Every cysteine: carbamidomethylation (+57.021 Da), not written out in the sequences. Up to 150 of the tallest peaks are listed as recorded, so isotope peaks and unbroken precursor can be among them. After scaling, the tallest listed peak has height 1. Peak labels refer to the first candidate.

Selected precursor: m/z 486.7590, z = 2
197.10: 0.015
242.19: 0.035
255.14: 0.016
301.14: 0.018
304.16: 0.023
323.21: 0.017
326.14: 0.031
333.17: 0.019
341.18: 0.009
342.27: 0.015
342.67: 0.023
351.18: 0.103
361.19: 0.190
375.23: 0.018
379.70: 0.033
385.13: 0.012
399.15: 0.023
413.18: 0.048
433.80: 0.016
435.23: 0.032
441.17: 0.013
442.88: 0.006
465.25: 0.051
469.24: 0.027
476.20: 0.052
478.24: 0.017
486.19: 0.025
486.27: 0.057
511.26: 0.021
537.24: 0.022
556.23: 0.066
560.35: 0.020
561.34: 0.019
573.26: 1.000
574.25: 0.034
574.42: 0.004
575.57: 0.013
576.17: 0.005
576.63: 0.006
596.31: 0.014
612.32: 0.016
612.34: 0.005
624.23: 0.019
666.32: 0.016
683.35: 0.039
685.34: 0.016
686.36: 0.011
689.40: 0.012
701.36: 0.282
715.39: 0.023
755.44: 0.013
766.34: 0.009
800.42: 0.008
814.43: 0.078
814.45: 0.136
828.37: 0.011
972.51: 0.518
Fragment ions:
y2 +ER 304.16
y3 +G 361.19
y4 +D 476.20
y5 +P 573.26
y6 +K 701.36
y6^2 351.18
y7 +I 814.45
b6 612.34
y5-17 556.23
y6-18 683.35
y6-17^2 342.67
precursor-17^2 478.24
precursor 972.51
internal IK 242.19
internal PDGE 399.15
Putative peptide: SAIKPDGER (99%)
Formula: C40H69N13O15
Bonds covered: 6 of 8
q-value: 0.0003
Organism: Caulobacter vibrioides
Measured neutral mass: 971.503 Da
Specificity: one end was not made by the enzyme
Residues whose order the peaks leave open: S1-A2, E8-R9

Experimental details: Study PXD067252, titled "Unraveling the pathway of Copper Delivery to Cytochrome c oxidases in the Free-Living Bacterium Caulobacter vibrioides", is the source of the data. Species: Caulobacter vibrioides NA1000. Cleaved with trypsin. The instrument was timsTOF Pro.